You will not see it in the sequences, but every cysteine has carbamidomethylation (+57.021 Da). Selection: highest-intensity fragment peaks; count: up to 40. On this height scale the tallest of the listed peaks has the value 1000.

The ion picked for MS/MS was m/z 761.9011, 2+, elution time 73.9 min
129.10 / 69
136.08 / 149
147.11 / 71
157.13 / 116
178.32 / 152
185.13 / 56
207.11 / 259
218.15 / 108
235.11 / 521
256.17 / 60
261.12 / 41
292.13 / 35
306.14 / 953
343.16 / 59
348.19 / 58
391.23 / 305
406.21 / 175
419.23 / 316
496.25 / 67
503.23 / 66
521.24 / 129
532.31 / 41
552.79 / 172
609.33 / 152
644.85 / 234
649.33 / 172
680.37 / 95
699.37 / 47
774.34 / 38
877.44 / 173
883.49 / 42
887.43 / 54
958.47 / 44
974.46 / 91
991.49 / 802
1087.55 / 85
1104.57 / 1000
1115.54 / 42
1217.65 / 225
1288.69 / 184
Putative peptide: YAAIINDIKDGMAK - 99%
Modifications: none; Calculated mass: 1521.7861 Da; Matched intensity: 93%; Bond coverage: 11 of 13; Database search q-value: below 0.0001; Residues the ladder does not order: D7-I8, G11-M12
Annotation:
| m/z | ion |
|---|---|
| 1104.57 | y10+ |
| 306.14 | b3+ |
| 991.49 | y9+ |
| 235.11 | b2+ |
| 419.23 | b4+ |
| 391.23 | a4+ |
| 207.11 | a2+ |
| 644.85 | y12++ |
| 1217.65 | y11+ |
| 1288.69 | y12+ |
| 406.21 | y4+ |
| 877.44 | y8+ |
| 552.79 | y10++ |
| 649.33 | y6+ |
| 609.33 | y11++ |
| 136.08 | Y immonium |
| 521.24 | y5+ |
| 157.13 | internal AI-CO |
| 218.15 | y2+ |
| 680.37 | y13++ |
| 974.46 | y9-NH3+ |
| 1087.55 | y10-NH3+ |
| 147.11 | y1+ |
| 129.10 | y1-H2O+ |
| 496.25 | y9++ |
| 503.23 | y5-H2O+ |
| 256.17 | internal AAI |
| 343.16 | internal IND |
| 185.13 | internal AI |
| 532.31 | b5+ |

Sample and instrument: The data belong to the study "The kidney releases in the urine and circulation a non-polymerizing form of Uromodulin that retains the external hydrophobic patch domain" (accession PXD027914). Recorded for this sample: organism: Homo sapiens; method: Orbitrap Fusion Lumos, trypsin digest, EThcD. Peptides were produced with trypsin as the protease. Fragmentation | HCD.